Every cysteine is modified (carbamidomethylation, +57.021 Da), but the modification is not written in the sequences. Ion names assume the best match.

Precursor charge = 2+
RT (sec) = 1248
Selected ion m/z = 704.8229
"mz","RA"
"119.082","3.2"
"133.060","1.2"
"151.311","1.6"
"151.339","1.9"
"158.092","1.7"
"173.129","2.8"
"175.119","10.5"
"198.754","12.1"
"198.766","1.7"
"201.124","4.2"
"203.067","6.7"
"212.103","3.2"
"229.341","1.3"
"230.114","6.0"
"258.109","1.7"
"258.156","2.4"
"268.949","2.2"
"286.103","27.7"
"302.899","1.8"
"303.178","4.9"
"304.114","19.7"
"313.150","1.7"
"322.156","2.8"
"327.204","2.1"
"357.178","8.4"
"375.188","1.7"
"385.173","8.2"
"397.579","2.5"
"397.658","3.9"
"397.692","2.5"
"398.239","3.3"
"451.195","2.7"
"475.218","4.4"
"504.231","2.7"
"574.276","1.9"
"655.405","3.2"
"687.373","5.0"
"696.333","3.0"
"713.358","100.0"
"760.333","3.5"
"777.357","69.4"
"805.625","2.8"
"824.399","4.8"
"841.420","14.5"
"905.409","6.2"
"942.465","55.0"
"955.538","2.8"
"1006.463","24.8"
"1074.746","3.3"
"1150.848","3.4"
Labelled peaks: 175.119 = y1 +R; 322.156 = y2 +M[Oxidation]; 451.195 = y3 +E; 777.357 = y6 +PTQ; 905.409 = y7 +Q; 1006.463 = y8 +T; 203.067 = b2 +SD; 304.114 = b3 +T; 504.231 = b5 +VT; 158.092 = y1-NH3; 258.156 = y2-CH4SO; 713.358 = y6-CH4SO; 760.333 = y6-NH3; 841.420 = y7-CH4SO; 942.465 = y8-CH4SO; 286.103 = b3-H2O; 385.173 = b4-H2O
Best match: SDTVTQPTQEM[Oxidation]R, probability 99%
Modified residues: oxidation on M11
Error: +0.9 ppm
Share of listed intensity explained: 76%
Bonds covered: 8 of 11
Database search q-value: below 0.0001
Observed mass: 1407.631 Da

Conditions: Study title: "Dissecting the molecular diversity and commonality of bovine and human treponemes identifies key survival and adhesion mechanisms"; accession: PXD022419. Conditions of this sample: organism: Treponema phagedenis; material: cell pellet. The enzyme used for digestion was trypsin. The data come from Q Exactive.